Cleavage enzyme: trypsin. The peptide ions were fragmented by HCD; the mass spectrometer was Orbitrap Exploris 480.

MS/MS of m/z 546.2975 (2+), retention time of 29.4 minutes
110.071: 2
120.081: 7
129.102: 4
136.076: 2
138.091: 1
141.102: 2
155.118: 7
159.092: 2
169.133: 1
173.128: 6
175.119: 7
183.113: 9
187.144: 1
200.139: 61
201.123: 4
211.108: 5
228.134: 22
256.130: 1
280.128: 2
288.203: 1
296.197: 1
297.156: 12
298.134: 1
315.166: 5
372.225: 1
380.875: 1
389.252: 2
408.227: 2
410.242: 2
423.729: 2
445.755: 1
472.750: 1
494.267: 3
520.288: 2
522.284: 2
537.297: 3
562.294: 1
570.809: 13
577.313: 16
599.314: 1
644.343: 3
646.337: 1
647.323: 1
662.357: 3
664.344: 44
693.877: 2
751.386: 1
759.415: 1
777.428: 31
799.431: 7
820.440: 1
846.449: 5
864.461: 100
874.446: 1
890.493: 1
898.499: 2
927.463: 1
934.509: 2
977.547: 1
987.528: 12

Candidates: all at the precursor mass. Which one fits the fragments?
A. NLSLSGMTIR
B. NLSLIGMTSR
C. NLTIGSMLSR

Result: A, NLSLSGMTIR. Compare the matched b and y ions: 11 for A, 7 for B and 5 for C.

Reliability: 99%
Ions assigned: 173.128 (internal-LS-CO); 175.119 (y1); 183.113 (internal-LS-H2O); 200.139 (a2); 201.123 (internal-LS); 211.108 (b2-NH3); 228.134 (b2); 288.203 (y2); 297.156 (b3-H2O); 315.166 (b3); 372.225 (y3-NH3); 389.252 (y3); 410.242 (b4-H2O); 423.729 (y8-H2O++); 520.288 (y4); 537.297 (parent-H2O++); 577.313 (y5); 646.337 (y6-H2O); 647.323 (y6-NH3); 664.344 (y6); 759.415 (y7-H2O); 777.428 (y7); 846.449 (y8-H2O); 864.461 (y8); 977.547 (y9)